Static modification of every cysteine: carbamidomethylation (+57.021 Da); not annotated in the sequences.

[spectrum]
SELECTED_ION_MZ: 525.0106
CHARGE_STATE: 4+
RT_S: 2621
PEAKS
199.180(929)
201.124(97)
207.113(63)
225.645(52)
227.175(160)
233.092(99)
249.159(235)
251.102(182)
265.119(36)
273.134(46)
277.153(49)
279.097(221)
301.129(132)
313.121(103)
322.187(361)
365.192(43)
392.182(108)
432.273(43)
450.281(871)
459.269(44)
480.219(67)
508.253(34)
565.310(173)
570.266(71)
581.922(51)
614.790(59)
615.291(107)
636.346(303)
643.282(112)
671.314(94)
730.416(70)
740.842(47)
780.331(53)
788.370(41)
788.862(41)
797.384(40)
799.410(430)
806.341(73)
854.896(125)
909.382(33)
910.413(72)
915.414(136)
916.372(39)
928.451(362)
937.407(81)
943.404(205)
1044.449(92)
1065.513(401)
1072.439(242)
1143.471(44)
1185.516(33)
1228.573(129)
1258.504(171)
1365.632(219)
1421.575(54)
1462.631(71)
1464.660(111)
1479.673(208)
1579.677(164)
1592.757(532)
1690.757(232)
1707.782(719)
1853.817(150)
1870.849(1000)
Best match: LLYDLNHYHEYADFRK (near certain)
Modifications: none
Formula: C98H137N25O27
Share of listed intensity explained: 71%
Backbone bonds with an ion: 12 of 15
Protein match: Amidase domain-containing protein (SMACR_06652, A0A8S8ZT50)
Taxon: Sordaria macrospora
Observed mass: 2096.013 Da
Order not shown by the fragments: F14-K16
Fragment matches: 450.281 y3; 225.645 y3(2+); 565.310 y4; 636.346 y5; 799.410 y6; 928.451 y7; 1065.513 y8; 1228.573 y9; 614.790 y9(2+); 1365.632 y10; 1479.673 y11; 1592.757 y12; 1707.782 y13; 1870.849 y14; 227.175 b2; 432.273 y3-H2O; 788.370 y12-NH3(2+); 1690.757 y13-NH3; 1853.817 y14-NH3; 199.180 a2; 249.159 internal-LY-CO; 251.102 internal-YD-CO; 273.134 internal-HY-CO; 277.153 internal-LY; 279.097 internal-YD; 301.129 internal-HY; 365.192 internal-LNH; 392.182 internal-LYD; 480.219 internal-DLNH

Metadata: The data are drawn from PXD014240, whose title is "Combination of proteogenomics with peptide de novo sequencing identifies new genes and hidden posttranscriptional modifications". The sample was prepared from Sordaria macrospora. Sample details: strain: R19027 (wild type); genotype: wild type; genome: PRJNA391581; material: mycelium; time: 7 days; medium: BMM liquid medium; method: trypsin digestion, pH 8. The peptides result from digestion with trypsin.